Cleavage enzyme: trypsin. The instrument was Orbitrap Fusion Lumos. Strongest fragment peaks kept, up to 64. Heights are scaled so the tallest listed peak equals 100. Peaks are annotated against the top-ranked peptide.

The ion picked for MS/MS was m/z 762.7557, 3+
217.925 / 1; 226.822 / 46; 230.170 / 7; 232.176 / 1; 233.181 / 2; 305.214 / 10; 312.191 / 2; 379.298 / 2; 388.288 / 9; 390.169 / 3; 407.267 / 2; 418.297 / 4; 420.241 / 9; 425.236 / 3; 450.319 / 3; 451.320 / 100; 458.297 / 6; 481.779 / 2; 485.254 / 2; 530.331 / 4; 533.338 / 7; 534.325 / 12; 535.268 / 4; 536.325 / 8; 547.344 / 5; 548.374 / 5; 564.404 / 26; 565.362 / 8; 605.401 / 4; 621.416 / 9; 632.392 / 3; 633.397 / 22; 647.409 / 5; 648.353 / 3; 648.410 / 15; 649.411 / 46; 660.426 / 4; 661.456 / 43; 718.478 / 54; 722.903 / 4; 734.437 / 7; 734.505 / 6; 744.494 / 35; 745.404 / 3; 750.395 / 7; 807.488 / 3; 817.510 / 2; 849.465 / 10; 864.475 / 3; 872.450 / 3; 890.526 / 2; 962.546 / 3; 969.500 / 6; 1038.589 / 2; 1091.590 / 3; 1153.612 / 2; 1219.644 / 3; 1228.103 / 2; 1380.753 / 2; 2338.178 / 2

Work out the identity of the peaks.
451.320 = y1 +K[TMTpro], 565.362 = y2 +N, 807.488 = y4 +EL, 750.395 = b5, 849.465 = b6 +V, 962.546 = b7 +L, 1091.590 = b8 +E, 1219.644 = b9 +Q, 890.526 = y5-64, 390.169 = internal-IM[Oxidation]E, 305.214 = tag ion

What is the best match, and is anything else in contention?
{"[TMTpro]-GASTEVLEQIM[Oxidation]ELNK[TMTpro]": "98%"}

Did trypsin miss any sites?
The peptide contains none.

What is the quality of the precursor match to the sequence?
Compared with the calculated m/z (762.7551), the error amounts to +0.8 ppm.

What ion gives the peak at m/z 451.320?
m/z 451.320 is identified as y1, representing the last residue (K), charge 1+.

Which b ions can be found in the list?
b5, b6, b7, b8 and b9.